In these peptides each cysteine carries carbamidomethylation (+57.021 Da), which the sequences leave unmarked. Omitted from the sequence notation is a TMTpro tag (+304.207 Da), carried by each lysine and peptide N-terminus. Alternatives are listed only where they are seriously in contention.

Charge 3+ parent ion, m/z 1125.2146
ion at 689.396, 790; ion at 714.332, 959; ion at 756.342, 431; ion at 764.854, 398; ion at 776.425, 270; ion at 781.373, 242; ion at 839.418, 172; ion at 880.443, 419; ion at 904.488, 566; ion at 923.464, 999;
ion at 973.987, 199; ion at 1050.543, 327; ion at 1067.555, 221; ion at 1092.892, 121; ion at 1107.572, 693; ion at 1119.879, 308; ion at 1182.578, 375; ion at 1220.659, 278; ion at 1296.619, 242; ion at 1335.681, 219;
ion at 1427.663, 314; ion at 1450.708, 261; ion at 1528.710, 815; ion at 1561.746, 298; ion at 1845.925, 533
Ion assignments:
- 689.396: b4
- 776.425: b5
- 781.373: y13-NH3²⁺
- 839.418: y14²⁺
- 880.443: y6
- 904.488: b6
- 923.464: y16²⁺
- 973.987: y17²⁺
- 1050.543: y8
- 1067.555: b7
- 1107.572: y9
- 1182.578: b8
- 1220.659: y10
- 1296.619: b9
- 1335.681: y11
- 1427.663: b10
- 1450.708: y12
- 1528.710: b11
- 1561.746: y13-NH3
- 1845.925: y16
Top hit: GPVMSQYDNMTPAVQDDLGGIY[Phospho]VIHLR
Estimated confidence: 0.99
Modified residues: phosphorylation on Y22; Elemental formula: C139[13C]7H231N36[15N]2O47PS2; Monoisotopic mass: 3372.6208 Da; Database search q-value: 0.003; Protein's organism: Homo sapiens; Order not fixed by the main ion series: G1-M4, P12-A13, V14-Q15, G20-I21, Y22-R27

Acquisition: Taxonomy: Homo sapiens. Sample conditions: strain: Cuto28 (ROS1 fusion lung adenocarcinoma cell line); material: cells. Proteolytic enzyme: trypsin. Tandem mass spectra were obtained on Q Exactive.